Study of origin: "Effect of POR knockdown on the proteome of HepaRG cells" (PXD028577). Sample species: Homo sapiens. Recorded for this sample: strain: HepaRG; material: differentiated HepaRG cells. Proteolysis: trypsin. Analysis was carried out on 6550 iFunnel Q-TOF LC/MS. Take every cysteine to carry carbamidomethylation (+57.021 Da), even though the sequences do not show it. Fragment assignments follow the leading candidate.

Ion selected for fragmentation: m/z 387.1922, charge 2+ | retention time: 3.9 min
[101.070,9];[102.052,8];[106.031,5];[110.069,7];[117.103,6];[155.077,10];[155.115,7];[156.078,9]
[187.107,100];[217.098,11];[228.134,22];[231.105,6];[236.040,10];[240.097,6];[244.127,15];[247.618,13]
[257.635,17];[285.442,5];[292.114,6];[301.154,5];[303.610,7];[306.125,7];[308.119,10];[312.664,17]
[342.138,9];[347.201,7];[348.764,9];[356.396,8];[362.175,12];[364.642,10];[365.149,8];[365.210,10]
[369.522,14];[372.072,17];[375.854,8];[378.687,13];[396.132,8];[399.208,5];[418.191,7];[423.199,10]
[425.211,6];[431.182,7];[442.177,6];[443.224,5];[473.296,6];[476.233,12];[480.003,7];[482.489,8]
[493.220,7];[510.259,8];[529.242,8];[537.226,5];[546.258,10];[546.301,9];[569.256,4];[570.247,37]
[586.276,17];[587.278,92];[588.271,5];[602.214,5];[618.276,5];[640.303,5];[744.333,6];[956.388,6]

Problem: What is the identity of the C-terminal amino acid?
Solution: Alanine (A)

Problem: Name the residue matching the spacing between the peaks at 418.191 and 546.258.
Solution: It works out to 128.067, which fits glutamine (Q) (residue mass 128.059).

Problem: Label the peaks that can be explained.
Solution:
y2 +PA	187.107
y3 +G	244.127
y5 +SS	418.191
y6 +Q	546.258
b2 +VQ	228.134
b4 +QS	443.224
b6 +SG	587.278
b4-H2O	425.211
b6-NH3	570.247
parent-NH3²⁺	378.687
imm. Q	101.070

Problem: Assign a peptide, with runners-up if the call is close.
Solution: VQQSSGPA (99%)